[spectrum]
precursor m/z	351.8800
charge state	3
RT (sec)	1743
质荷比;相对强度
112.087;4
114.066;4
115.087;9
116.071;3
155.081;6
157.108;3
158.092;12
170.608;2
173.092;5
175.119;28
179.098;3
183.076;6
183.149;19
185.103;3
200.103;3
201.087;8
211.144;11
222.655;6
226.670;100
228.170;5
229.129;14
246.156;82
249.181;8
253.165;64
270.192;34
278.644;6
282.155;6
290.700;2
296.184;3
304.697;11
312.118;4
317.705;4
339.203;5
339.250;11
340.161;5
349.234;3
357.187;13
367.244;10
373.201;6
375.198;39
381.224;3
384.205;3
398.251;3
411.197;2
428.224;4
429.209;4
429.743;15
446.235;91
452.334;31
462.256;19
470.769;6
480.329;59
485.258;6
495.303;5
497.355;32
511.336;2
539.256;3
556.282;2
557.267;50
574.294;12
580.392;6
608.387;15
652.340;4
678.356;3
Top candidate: LRPLQAEAR (confidence 90%)
Molecular formula: C45H80N16O13
Calculated mass: 1052.6091 Da
Precursor mass error: +8.6 ppm
Backbone bonds with an ion: 8 of 8
Protein's organism: Homo sapiens
Observed mass: 1052.618 Da
Order taken from the database: none
Annotation:
446.24 → y4
246.16 → y2
253.17 → b2-NH3
480.33 → b4
557.27 → y5-NH3
375.20 → y3
270.19 → b2
452.33 → a4
175.12 → y1
462.26 → y8-NH3^2
183.15 → int PL-CO
608.39 → b5
229.13 → y2-NH3
357.19 → y3-H2O
158.09 → y1-NH3
574.29 → y5
339.25 → a3
304.70 → b5^2
211.14 → int PL
367.24 → b3
201.09 → int AE
470.77 → y8^2
183.08 → int AE-H2O
580.39 → a5
278.64 → y5-H2O^2
173.09 → int AE-CO
339.20 → int PLQ
495.30 → int RPLQ
112.09 → immonium R-NH3
428.22 → y4-H2O
429.21 → y4-NH3
384.21 → y7-NH3^2
157.11 → y1-H2O
179.10 → y3-H2O^2
200.10 → int QA
349.23 → b3-H2O
296.18 → b5-NH3^2
556.28 → y5-H2O

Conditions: Species of origin: Homo sapiens. MS2 fragmentation method: HCD.